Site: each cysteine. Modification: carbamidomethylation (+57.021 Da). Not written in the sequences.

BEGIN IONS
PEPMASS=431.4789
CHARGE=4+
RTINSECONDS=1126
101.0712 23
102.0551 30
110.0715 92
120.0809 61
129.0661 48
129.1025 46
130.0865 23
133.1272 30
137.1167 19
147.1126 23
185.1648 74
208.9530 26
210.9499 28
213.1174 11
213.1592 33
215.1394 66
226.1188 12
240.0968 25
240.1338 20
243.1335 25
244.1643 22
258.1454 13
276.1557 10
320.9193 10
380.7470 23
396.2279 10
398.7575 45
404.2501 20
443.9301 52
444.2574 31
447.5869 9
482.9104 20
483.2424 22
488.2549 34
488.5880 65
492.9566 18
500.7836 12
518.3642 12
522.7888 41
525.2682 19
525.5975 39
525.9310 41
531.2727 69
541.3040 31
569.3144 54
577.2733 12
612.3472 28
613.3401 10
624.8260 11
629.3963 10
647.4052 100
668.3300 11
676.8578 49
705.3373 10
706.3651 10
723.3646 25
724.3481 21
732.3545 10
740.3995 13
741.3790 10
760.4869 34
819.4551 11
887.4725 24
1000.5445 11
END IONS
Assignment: IEQSQHLFQAHKEK (99%)
Mods: none
Calculated monoisotopic mass: 1721.8849 Da
Share of listed intensity explained: 38%
Bond coverage: 11 of 13
Source protein: Arfaptin-1 (ARFIP1, P53367)
Location: 290-303
Organism: Homo sapiens
Peak labels: imm(Q) 101.0712; imm(E) 102.0551; imm(H) 110.0715; imm(F) 120.0809; y1-H2O 129.1025; y1-NH3 130.0865; y1 147.1126; a2 215.1394; b2 243.1335; y2-H2O 258.1454; y2 276.1557; y3 404.2501; b8-H2O^2+ 483.2424; y8^2+ 500.7836; y4 541.3040; y9^2+ 569.3144; y5 612.3472; y10-NH3^2+ 624.8260; y11^2+ 676.8578; b6-H2O 705.3373; y6 740.3995; y7 887.4725; y8 1000.5445

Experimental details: The origin of the sample is Homo sapiens. Experimental condition: extract: whole proteome; method: triplex SILAC (light/medium/heavy), basic reversed-phase fractionation, Q Exactive; silac mix: light DMSO, medium lenalidomide 1 uM, heavy lenalidomide 10 uM; fraction: 01. Enzymatic digestion was performed using trypsin. Precursor fragmentation: HCD.